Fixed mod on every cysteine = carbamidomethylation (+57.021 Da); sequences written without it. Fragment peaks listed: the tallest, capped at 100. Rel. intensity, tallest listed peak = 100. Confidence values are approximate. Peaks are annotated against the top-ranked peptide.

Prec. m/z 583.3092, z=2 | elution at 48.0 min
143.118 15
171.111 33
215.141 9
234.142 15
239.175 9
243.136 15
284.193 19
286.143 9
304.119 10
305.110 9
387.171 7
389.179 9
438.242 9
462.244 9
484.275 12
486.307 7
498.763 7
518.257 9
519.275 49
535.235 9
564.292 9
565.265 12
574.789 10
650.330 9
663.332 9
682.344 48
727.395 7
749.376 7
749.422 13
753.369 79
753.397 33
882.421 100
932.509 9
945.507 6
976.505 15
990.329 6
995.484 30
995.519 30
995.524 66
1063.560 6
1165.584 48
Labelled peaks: y2 (234.142) | y5 (519.275) | y6 (682.344) | y7 (753.369) | y8 (882.421) | y9 (995.519) | b2 (171.111) | b3 (284.193) | b5 (484.275) | a2 (143.118) | p-NH3 2+ (574.789)
ID: AVIEAYGEVSK (confidence 99%)
Formula: C52H84N12O18 | Backbone bonds with an ion: 6 of 10 | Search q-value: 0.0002 | From protein: Annexin (D915_003086, A0A4E0S0Z4) | Residues: 336-346 | Order taken from the database: A1-V2, G7-V9, S10-K11

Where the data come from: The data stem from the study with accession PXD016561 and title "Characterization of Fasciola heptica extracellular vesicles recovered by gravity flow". The sample under study is from Fasciola hepatica. Recorded for this sample: material: extracellular vesicles from excretory-secretory products; time: adult stage, 5 h culture; extract: gravity flow dialysis isolation. Proteins were subjected to digestion with trypsin.